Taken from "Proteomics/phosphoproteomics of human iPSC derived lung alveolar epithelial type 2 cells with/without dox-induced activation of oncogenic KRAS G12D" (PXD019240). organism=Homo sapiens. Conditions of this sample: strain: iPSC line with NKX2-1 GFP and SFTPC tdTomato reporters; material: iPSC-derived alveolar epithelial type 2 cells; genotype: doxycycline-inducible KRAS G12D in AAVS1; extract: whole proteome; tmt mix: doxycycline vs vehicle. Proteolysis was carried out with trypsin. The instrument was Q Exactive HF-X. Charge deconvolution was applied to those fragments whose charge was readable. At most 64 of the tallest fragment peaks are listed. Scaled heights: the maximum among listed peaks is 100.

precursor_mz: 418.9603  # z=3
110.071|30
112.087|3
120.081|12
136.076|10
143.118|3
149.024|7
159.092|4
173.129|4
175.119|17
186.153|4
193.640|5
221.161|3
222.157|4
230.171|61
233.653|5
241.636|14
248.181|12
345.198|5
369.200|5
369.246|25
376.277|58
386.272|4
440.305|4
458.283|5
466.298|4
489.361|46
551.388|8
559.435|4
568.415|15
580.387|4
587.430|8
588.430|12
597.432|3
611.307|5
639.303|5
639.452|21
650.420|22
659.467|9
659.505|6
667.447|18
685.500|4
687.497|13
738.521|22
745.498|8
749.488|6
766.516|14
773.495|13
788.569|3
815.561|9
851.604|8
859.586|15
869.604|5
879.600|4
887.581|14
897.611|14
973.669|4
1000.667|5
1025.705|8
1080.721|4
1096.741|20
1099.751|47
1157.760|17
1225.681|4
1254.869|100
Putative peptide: (tmt)-RPLAVLK(tmt) (prob. 50%); alternatively (tmt)-RPIAVIK(tmt) (prob. 50%)
I/L variants: identical fragment masses.
Precursor neutral mass: 1253.859 Da
Interpreted peaks (best match): 376.277: y1; 489.361: y2; 588.430: y3; 659.467: y4; 869.604: y6; 386.272: b1; 193.640: b1²⁺; 667.447: b4; 766.516: b5; 879.600: b6; 440.305: b6²⁺; 466.298: b2-NH3; 233.653: b2-NH3²⁺; 650.420: b4-NH3; 749.488: b5-NH3; 568.415: a3; 639.452: a4; 738.521: a5; 851.604: a6; 1254.869: p; 112.087: immonium R-NH3; 230.171: tag ion